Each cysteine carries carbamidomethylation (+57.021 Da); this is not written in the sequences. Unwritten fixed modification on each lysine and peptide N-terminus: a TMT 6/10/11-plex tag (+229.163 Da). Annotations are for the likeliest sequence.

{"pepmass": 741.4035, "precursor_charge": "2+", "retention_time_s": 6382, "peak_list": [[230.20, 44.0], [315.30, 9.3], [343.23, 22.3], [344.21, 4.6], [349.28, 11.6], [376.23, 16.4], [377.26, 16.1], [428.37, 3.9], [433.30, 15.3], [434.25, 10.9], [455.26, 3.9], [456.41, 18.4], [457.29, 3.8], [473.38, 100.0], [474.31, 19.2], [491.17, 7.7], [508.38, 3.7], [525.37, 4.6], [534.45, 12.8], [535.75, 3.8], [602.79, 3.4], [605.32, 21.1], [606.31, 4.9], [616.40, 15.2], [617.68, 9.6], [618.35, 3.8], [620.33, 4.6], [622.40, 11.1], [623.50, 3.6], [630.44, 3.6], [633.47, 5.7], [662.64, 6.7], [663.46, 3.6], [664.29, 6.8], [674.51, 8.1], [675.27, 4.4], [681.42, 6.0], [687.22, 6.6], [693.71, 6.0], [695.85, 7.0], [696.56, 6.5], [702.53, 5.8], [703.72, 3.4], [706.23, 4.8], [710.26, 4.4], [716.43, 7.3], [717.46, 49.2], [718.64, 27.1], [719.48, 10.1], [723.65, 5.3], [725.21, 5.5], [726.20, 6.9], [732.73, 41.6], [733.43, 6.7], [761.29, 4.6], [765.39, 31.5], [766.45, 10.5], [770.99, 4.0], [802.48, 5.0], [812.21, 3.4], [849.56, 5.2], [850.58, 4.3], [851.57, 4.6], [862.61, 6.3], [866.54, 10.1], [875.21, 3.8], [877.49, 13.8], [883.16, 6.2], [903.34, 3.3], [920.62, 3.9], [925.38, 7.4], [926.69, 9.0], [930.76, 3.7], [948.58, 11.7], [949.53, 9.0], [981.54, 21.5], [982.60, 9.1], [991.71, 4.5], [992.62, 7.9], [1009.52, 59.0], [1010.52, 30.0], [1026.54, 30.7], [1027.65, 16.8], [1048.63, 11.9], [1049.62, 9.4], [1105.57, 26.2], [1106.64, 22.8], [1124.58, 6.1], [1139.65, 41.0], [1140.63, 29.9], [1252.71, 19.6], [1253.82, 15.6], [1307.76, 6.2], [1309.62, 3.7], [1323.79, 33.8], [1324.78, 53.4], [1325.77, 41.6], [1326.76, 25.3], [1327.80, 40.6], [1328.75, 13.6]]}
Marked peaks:
- 376.23: y1
- 473.38: y2
- 620.33: y3
- 717.46: y4
- 877.49: y5
- 1048.63: y7
- 1105.57: y8
- 377.26: b1
- 434.25: b2
- 491.17: b3
- 605.32: b4
- 765.39: b5
- 1009.52: b7
- 455.26: y2-H2O
- 456.41: y2-NH3
- 349.28: a1
- 981.54: a7
- 732.73: parent-H2O++
- 457.29: y2-NH3 isotope
- 474.31: y2 isotope
- 606.31: b4 isotope
- 718.64: y4 isotope
- 766.45: b5 isotope
- 1010.52: b7 isotope
- 1049.62: y7 isotope
Proposed peptides:
1. FGGNCPFPK (confident)
Chemical formula: C63[13C]8H106N14[15N]2O16S; Calculated mass: 1480.7903 Da; Mass error: +1.5 ppm; Share of listed intensity explained: 41%; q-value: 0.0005; Source protein: Uncharacterized protein KIAA1671 (KIAA1671, Q9BY89); Organism: Homo sapiens; Order not fixed by the main ion series: none

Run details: Sample organism: Homo sapiens. Cleavage enzyme: trypsin. Fragmentation: CID; instrument: Orbitrap Fusion. Expect fragment mass errors of up to 0.5 m/z.